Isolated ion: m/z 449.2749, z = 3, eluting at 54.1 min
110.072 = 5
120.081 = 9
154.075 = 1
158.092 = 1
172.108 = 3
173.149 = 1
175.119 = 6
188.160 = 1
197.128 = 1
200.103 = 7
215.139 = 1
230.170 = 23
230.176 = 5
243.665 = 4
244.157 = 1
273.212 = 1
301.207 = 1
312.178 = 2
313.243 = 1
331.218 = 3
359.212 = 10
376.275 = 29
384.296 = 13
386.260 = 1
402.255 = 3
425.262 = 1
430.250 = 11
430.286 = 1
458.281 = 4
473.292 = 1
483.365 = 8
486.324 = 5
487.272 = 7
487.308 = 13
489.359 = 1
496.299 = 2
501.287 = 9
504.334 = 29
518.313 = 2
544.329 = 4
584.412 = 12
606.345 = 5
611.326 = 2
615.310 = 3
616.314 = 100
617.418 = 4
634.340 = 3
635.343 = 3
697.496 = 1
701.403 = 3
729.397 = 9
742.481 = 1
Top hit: [+229.1629]-EAADIIQK[+229.1629]
Estimated confidence: confident, 99%
Modifications: a TMT 6/10/11-plex tag on the N-terminus and a TMT 6/10/11-plex tag on K8
Elemental formula: C54[13C]8H106N12[15N]2O18
Monoisotopic mass: 1344.8019 Da
Error: +0.7 ppm
Explained intensity: 66%
Species: Homo sapiens
Neutral mass: 1344.803 Da
Stretches of unproven order: none
Ions assigned: {"intact tag": 230.17, "y2-NH3^2": 244.16, "a1": 331.22, "b1": 359.21, "y1": 376.28, "a2": 402.26, "b2": 430.25, "a3": 473.29, "y2-H2O": 486.32, "y2-NH3": 487.31, "b3": 501.29, "y2": 504.33, "b4": 616.31, "y3": 617.42, "a5": 701.40, "b5": 729.40}

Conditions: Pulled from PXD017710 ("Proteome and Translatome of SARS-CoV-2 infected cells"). Organism of origin: Homo sapiens. The protease here was trypsin. MS/MS on Q Exactive HF, fragmentation by HCD.